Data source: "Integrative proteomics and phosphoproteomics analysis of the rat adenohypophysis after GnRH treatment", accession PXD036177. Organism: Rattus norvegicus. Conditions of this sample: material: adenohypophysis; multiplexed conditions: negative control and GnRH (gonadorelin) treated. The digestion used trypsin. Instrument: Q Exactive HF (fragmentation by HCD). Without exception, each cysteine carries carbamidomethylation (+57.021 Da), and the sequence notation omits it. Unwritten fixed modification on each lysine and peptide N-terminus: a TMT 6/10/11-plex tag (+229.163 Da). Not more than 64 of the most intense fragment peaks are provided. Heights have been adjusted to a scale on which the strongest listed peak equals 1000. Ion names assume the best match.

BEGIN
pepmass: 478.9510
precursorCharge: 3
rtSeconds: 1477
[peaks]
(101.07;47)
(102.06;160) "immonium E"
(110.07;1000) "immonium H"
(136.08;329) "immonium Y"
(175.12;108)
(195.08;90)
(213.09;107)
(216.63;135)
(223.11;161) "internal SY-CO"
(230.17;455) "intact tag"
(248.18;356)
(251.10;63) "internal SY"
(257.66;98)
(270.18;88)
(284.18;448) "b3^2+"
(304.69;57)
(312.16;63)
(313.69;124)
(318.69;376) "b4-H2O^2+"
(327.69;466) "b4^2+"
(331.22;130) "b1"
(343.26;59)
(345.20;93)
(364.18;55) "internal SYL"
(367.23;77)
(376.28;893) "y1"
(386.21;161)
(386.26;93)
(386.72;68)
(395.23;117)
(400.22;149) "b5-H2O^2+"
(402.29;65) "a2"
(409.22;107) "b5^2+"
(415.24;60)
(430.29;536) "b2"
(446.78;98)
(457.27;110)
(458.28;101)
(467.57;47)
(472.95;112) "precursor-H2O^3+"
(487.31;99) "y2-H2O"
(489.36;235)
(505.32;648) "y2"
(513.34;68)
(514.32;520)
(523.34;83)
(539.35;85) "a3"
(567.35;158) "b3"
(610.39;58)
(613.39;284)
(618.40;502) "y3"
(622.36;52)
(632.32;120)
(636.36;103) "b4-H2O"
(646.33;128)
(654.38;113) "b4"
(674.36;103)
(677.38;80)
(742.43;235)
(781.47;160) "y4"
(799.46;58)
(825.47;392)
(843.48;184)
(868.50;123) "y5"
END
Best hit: TVHSYLEK
Reliability: almost certain, 99%
PTMs: only the fixed ones
Precursor mass error: +1.9 ppm
Intensity explained: 60%
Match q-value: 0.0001
Neutral mass: 1433.831 Da